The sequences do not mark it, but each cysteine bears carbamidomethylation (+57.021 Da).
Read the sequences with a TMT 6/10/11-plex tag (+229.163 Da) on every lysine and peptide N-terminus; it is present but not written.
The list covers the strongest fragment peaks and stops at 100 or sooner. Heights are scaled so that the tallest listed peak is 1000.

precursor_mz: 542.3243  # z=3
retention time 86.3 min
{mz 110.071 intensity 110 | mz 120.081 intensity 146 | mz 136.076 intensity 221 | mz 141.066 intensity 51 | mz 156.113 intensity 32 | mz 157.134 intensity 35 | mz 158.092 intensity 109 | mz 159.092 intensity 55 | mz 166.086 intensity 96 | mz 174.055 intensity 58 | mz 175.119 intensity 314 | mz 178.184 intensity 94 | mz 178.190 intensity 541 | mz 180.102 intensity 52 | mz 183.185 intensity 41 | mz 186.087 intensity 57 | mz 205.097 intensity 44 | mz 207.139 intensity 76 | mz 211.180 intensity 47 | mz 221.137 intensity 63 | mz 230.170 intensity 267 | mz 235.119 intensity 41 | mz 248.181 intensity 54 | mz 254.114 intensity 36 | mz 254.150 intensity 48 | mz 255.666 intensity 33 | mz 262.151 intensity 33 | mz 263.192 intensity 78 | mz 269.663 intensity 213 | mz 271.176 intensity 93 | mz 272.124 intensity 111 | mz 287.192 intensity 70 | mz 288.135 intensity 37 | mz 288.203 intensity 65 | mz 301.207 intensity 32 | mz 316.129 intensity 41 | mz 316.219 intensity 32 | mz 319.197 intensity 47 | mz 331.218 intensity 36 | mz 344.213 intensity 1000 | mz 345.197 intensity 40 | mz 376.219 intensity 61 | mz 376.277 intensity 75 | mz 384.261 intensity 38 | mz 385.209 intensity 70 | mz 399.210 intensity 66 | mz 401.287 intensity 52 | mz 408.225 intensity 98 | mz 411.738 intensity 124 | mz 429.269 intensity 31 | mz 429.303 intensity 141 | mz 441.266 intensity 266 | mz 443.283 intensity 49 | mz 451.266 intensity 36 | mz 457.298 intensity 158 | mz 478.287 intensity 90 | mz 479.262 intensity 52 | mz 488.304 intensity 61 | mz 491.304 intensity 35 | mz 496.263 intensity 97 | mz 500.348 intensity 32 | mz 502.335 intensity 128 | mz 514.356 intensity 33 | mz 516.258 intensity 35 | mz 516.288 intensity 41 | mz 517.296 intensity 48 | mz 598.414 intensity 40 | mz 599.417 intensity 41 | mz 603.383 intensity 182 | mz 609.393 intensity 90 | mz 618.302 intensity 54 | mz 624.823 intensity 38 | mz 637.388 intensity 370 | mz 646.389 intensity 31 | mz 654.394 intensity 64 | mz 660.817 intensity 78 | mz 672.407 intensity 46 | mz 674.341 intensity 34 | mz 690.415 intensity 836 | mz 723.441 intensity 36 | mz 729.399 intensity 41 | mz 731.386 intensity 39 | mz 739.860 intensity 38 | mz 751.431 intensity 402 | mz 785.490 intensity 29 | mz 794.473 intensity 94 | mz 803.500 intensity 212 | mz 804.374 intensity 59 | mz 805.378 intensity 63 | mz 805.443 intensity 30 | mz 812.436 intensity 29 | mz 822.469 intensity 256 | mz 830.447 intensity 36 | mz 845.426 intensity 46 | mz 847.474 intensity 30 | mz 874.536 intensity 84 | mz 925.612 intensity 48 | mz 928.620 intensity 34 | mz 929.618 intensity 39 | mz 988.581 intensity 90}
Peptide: NPPVNAISTTLLR
P(correct): 99%
Modifications: only the fixed ones; Monoisotopic mass: 1623.9511 Da; Mass error: -0.0 ppm; Share of listed intensity explained: 53%; Source protein: Peroxisomal bifunctional enzyme (EHHADH, Q08426); Precursor neutral mass: 1623.951 Da; Order taken from the database: P3-V4
Fragment ions:
158.092 → y1-NH3
175.119 → y1
186.087 → int. NA
230.170 → cleaved tag
271.176 → y2-NH3
288.203 → y2
316.219 → a1
344.213 → b1
384.261 → y3-NH3
401.287 → y3
408.225 → int. PPVN
429.269 → int. TTLL
441.266 → b2
479.262 → int. PPVNA
502.335 → y4
603.383 → y5
609.393 → a4
637.388 → b4
672.407 → y6-H2O
690.415 → y6
723.441 → a5
751.431 → b5
785.490 → y7-H2O
794.473 → a6
803.500 → y7
805.443 → b6-NH3
822.469 → b6
874.536 → y8
988.581 → y9

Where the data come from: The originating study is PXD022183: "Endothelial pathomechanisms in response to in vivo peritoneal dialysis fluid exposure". The origin of the sample is Homo sapiens. The proteins were cleaved with trypsin. MS instrument: Q Exactive | fragmentation: HCD.